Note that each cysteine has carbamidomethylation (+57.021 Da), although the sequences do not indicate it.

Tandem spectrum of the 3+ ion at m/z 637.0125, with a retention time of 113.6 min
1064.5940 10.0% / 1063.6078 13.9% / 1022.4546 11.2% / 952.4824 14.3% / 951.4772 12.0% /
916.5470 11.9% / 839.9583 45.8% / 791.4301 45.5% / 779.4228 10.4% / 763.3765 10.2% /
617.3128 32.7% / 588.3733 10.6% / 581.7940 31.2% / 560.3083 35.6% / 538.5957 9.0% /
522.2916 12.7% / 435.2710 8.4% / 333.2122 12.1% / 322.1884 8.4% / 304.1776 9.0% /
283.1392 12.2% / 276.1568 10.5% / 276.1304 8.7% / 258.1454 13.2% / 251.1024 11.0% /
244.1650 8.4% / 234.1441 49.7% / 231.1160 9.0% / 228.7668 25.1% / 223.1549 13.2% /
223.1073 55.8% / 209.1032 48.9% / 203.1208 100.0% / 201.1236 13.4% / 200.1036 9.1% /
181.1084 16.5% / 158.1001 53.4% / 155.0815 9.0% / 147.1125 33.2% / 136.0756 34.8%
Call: MVPGQELTHSIQAAIVSK
ID confidence: 0.90
Modifications: none
Molecular formula: C83H141N23O26S
Theoretical neutral mass: 1908.0139 Da
Precursor error: +0.9 ppm
Bond coverage: 7 of 17
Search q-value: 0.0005
Species: Caenorhabditis elegans
Measured neutral mass: 1908.016 Da
Residues whose order the peaks leave open: M1-V2, G4-H9, S10-Q12, A13-I15
Fragment matches: y1 147.1125; a2 203.1208; b2 231.1160; y2 234.1441; internal PGQ 283.1392; y3 333.2122; y16(3+) 560.3083; y6 588.3733; y15(2+) 791.4301; y16(2+) 839.9583; y9 916.5470

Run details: The sample is from Caenorhabditis elegans. Proteolytic enzyme: trypsin. Fragmentation: HCD; instrument: Q Exactive HF.